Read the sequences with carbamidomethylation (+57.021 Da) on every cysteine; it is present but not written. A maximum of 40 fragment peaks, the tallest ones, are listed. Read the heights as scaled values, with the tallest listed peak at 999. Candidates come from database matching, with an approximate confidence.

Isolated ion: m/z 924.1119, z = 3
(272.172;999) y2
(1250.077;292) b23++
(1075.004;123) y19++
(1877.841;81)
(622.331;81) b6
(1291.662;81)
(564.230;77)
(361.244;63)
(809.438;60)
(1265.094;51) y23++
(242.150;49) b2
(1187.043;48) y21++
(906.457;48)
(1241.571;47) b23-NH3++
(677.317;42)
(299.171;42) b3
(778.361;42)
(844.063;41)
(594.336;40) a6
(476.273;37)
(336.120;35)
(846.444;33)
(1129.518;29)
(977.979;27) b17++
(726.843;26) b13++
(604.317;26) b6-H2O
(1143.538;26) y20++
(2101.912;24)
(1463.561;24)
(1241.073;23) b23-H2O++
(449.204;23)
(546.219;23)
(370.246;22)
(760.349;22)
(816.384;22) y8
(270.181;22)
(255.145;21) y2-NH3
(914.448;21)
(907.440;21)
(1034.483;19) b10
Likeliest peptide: IQGVSHPEADRFDINFQTGPSSDPR
Estimated confidence: probable
Could also be: none
Mods: none; Molecular formula: C119H180N36O41; Calculated monoisotopic mass: 2769.3107 Da; Error: +1.2 ppm; Matched intensity: 69%; Backbone bonds with an ion: 9 of 24; Source protein: Galectin domain-containing protein (PSYICH_LOCUS11482, A0A9P0D2P2); Protein positions: 28-52; Residues the ladder does not order: I1-Q2, P7-D10, R11-D13, I14-Q17, T18-D23, P24-R25

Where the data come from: Taxon: Psylliodes chrysocephalus. The sample: material: whole body, adult females (pool of 4). Proteolysis was carried out with trypsin. The measurements used Q Exactive as the mass spectrometer and HCD for fragmentation.